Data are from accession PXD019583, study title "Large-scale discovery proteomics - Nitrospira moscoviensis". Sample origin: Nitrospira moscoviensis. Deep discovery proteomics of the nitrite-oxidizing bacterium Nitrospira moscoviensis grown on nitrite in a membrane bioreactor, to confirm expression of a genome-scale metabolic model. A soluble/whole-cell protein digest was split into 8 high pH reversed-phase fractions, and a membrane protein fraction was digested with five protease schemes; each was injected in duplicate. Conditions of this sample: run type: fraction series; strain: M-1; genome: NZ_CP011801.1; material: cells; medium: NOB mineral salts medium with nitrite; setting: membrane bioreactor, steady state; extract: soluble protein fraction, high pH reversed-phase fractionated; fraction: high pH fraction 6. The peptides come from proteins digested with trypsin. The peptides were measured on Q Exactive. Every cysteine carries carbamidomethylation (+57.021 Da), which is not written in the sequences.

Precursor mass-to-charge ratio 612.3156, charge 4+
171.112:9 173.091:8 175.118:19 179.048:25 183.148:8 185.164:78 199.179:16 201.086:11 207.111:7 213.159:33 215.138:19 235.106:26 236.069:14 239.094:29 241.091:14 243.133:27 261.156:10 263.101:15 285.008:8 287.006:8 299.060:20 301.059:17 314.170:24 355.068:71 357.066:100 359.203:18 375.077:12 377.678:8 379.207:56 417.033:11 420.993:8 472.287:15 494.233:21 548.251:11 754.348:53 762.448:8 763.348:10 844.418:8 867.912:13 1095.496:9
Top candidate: VILEAVSPLKDADGFHPYN(+0.98)FGR
Confidence: 90%
Chemical formula: C113H168N28O33
Calculated mass: 2445.2329 Da
Precursor error: +0.2 ppm
Cleavages seen: 7 of 21
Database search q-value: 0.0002
Protein match: Bifunctional protein FolD (folD, A0A0K2G8C4)
Protein's organism: Nitrospira moscoviensis
Measured neutral mass: 2445.233 Da
Residues the ladder does not order: V1-I2, L3-S7, P8-D13, G14-H16, P17-Y18, F20-G21
Peak labels: a2 (185.164), y3 (379.207), y6 (754.348), b2 (213.159), internal LEA (314.170), y4 (494.233), y1 (175.118), y15(2+) (867.912), y9(2+) (548.251), y9 (1095.496), y6(2+) (377.678)